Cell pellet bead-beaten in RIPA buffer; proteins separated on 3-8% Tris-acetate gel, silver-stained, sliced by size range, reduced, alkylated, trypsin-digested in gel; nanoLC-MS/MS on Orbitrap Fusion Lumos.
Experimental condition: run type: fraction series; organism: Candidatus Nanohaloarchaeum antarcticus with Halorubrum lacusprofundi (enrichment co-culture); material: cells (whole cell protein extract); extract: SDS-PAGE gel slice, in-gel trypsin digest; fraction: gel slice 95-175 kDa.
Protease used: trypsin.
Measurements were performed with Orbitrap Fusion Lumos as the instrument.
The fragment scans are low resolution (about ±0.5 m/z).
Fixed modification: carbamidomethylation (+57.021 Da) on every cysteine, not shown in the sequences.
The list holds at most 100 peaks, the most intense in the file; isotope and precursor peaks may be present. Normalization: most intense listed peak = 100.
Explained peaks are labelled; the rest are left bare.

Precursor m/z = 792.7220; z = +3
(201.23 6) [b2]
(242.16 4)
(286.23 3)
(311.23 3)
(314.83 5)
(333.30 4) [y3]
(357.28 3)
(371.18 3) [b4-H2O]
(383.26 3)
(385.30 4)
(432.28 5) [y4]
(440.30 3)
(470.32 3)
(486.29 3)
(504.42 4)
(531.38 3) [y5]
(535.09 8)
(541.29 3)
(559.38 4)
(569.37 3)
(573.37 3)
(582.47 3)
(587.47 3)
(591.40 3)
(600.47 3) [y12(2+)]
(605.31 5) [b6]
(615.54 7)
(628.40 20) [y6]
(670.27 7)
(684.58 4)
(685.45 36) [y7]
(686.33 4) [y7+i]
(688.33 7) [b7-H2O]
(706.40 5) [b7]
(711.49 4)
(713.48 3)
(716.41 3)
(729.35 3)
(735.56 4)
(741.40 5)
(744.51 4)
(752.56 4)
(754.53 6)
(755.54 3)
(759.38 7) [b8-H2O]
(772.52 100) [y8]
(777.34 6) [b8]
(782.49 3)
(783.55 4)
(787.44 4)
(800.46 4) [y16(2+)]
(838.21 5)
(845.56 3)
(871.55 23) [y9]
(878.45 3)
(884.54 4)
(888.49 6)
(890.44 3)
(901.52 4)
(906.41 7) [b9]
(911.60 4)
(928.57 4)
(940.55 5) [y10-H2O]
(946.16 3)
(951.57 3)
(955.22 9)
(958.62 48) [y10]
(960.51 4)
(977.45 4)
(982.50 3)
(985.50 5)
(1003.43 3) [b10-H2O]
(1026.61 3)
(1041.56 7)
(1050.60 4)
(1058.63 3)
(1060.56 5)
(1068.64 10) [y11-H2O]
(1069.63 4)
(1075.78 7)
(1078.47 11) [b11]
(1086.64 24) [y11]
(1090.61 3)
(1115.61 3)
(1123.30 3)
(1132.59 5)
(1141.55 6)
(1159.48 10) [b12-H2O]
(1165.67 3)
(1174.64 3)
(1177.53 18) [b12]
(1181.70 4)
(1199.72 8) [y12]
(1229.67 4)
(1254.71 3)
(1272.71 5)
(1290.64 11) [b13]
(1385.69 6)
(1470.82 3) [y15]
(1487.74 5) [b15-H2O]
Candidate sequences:
1) AESTDTTAEN(+0.98)GVIQSVSGPVVSAR, 95%
Mods: deamidation on N10
Precursor error: -0.4 ppm
Share of listed intensity explained: 59%
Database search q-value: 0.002
Residues whose order the peaks leave open: A1-E2, S3-T6, N10-G11, S22-R24